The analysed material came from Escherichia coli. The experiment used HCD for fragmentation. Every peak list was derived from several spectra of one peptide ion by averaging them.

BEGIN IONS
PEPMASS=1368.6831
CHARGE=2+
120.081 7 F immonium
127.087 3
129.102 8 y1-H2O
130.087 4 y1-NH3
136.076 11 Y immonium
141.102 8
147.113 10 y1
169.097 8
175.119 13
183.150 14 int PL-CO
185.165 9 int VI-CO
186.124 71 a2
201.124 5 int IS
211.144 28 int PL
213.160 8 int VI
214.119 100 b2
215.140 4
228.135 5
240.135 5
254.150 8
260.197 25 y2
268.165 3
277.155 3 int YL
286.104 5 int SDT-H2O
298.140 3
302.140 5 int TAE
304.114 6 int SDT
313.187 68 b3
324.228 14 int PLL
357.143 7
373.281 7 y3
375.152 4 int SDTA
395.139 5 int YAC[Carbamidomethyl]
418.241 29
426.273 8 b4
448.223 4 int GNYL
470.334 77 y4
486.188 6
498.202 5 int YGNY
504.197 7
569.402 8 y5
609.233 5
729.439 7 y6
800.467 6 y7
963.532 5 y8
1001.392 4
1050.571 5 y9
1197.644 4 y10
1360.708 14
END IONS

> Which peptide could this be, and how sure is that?
NVVISDTAEYGNYLFSYAC[Carbamidomethyl]VPLLK (0.98)

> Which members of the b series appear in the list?
b2, b3 and b4.